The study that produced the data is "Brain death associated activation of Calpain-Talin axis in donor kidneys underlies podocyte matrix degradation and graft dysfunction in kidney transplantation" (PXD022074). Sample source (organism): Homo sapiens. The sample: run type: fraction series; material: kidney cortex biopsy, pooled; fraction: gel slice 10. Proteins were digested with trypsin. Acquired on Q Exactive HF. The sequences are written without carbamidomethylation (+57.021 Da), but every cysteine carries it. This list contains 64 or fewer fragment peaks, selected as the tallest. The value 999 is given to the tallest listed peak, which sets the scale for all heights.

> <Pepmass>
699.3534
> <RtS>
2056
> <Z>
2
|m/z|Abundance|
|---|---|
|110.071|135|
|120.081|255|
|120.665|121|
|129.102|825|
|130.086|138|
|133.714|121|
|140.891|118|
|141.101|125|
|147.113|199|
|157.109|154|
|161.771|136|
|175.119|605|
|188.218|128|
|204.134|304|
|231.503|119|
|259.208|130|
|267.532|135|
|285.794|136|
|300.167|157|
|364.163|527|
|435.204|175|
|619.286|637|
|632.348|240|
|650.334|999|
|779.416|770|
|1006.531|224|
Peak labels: 147.113 -> y1, 204.134 -> y2, 364.163 -> y3, 435.204 -> y4, 619.286 -> y6, 632.348 -> b6, 779.416 -> b7, 129.102 -> y1-H2O, 130.086 -> y1-NH3, 120.081 -> F immonium
Peptide call: RYVAAAFPSACGK, 0.99
Theoretical neutral mass: 1396.6922 Da; Mass error: +0.1 ppm; From protein: Phosphoenolpyruvate carboxykinase [GTP], mitochondrial (PCK2, Q16822); Species: Homo sapiens; Measured neutral mass: 1396.692 Da; Order not shown by the fragments: R1-A6, P8-S9